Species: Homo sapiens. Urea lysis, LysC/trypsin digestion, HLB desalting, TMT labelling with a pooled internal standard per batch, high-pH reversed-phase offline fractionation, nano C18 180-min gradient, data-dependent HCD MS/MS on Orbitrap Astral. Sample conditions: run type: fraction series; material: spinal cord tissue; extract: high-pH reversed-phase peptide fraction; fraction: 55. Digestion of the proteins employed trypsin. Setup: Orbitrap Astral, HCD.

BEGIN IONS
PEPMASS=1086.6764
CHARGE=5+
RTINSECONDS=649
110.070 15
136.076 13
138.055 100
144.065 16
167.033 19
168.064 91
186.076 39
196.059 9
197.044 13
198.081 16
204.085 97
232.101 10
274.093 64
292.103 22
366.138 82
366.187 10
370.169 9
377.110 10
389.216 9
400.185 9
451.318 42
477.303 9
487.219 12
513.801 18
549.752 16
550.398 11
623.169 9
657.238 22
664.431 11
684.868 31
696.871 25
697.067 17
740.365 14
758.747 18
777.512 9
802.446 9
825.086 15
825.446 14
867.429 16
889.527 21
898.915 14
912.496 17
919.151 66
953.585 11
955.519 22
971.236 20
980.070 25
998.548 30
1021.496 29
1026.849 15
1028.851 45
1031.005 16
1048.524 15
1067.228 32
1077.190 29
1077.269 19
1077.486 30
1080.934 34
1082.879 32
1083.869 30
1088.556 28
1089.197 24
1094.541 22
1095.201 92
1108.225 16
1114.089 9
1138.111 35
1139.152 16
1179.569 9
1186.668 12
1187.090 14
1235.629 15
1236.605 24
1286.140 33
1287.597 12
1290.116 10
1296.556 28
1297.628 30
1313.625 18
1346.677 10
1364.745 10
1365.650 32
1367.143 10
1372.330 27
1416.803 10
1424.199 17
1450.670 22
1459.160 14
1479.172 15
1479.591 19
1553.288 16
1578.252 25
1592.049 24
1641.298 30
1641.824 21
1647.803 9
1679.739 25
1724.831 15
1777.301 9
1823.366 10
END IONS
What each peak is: 138.055 is oxonium HexNAc fragment, 204.085 is oxonium HexNAc, 168.064 is oxonium HexNAc-2H2O, 366.138 is oxonium HexHexNAc, 451.318 is y1, 186.076 is oxonium HexNAc-H2O, 684.868 is b10++, 1641.298 is Y1++, 1094.541 is Y1+++, 889.527 is b6, 513.801 is b7++, 144.065 is oxonium HexNAc fragment, 867.429 is b13++, 110.070 is imm H, 1026.849 is Y0+++, 825.446 is y4, 136.076 is imm Y, 550.398 is y2, 377.110 is internal-TC[+57.0215]D
First choice: [+304.2071]-DGSIVIHNLDYSDNGTFTC[+57.0215]DVK[+304.2071], glycosylated (about 2351 Da of glycan, composition uncertain)
Probability correct: 90%
Runners-up: nothing close
Measured neutral mass: 5428.346 Da